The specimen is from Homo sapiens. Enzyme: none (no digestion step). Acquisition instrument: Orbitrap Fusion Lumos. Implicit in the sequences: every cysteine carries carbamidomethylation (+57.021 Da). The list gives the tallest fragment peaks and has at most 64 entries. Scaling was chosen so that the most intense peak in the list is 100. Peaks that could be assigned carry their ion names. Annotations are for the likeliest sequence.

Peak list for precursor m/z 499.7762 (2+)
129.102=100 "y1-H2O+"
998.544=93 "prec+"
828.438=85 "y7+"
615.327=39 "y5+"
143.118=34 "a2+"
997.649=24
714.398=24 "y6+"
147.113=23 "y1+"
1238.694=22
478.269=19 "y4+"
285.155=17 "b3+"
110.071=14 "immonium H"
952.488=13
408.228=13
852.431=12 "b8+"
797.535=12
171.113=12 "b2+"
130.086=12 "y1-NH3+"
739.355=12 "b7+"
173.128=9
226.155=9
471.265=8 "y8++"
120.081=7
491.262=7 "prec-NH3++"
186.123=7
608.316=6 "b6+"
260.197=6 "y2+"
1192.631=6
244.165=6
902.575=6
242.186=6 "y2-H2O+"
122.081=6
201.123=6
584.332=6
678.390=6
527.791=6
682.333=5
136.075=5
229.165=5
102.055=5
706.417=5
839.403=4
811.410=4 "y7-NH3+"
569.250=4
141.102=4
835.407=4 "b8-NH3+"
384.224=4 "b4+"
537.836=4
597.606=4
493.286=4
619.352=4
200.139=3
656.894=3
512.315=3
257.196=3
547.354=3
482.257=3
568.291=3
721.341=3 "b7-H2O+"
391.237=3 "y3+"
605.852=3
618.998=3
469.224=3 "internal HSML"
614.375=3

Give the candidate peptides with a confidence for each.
{"GLNVHSMLK": "firm"}

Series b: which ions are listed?
b2, b3, b4, b6, b7 and b8.

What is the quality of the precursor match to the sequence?
Referenced to the computed m/z of 499.7762, the error is 0.0 ppm.

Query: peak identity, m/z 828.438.
The identity of the m/z 828.438 peak is y7+: the last 7 residues (NVHSMLK), charge 1+.